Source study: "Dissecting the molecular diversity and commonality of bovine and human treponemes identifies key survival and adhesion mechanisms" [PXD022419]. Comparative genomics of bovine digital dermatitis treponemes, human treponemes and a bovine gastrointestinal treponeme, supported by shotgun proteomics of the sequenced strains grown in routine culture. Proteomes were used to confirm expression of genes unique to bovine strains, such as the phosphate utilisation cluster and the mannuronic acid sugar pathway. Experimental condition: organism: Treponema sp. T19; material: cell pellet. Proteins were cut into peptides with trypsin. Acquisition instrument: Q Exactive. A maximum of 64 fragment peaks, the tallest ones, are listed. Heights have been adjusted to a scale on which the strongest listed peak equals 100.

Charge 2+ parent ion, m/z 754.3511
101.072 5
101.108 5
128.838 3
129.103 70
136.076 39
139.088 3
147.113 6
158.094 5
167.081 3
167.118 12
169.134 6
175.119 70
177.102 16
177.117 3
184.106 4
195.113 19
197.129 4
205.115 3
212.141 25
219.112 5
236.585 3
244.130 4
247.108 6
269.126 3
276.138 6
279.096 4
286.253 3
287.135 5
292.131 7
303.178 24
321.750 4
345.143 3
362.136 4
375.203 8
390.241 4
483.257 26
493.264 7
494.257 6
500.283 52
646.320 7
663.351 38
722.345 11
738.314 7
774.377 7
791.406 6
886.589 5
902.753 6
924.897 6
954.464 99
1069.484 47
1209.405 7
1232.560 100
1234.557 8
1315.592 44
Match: KM[+15.9949]YDYQYPVER
ID confidence: high, 99%
Modifications: oxidation on M2 | Explained intensity: 66% | Bond coverage: 6 of 10 | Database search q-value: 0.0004 | Order not fixed by the main ion series: K1-M2, Y3-D4, P8-E10
Ion assignments: {"175.12": "y1", "500.28": "y4", "663.35": "y5", "791.41": "y6", "954.46": "y7", "1232.56": "y9", "276.14": "b2", "158.09": "y1-NH3", "287.14": "y2-NH3", "483.26": "y4-NH3", "646.32": "y5-NH3", "774.38": "y6-NH3", "1315.59": "y10-CH4SO", "212.14": "b2-CH4SO", "375.20": "b3-CH4SO", "101.11": "a1", "722.35": "precursor-CH4SO 2+", "169.13": "PV-CO internal", "197.13": "PV internal", "279.10": "YD internal", "292.13": "YQ internal", "101.07": "imm Q", "136.08": "imm Y"}